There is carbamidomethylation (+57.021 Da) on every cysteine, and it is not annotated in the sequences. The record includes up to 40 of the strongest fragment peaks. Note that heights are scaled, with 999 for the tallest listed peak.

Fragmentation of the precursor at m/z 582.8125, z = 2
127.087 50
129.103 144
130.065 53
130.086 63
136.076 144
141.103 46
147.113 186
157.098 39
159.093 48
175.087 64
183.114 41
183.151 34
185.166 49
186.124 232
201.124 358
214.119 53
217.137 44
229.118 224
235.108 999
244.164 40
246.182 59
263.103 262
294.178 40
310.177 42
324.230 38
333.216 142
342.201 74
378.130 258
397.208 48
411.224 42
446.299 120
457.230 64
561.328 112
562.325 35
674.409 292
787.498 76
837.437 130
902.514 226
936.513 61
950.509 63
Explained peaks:
129.103,y1-H2O
130.086,y1-NH3
147.113,y1
183.114,IS-H2O internal
201.124,IS internal
229.118,DI internal
235.108,a2
246.182,y2
263.103,b2
333.216,y3
342.201,DII internal
378.130,b3
446.299,y4
457.230,DIID internal
561.328,y5
674.409,y6
787.498,y7
902.514,y8
Proposed peptide: DFDIIDISVK
Probability: 0.99
Modified residues: none
Formula: C53H85N11O18
Theoretical neutral mass: 1163.6074 Da
Intensity explained: 73%
Cleavages seen: 8 of 9
Order not fixed by the main ion series: D1-F2

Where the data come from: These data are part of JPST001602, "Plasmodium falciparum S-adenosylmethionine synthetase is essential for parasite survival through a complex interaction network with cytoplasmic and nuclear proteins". Conditions of this sample: organism: Plasmodium falciparum; strain: NF54; extract: streptavidin pull-down of biotinylated proteins; method: nanoLC-MS/MS Orbitrap Exploris 480 DDA positive mode. Enzymatic digestion was performed using trypsin. Fragmentation | HCD.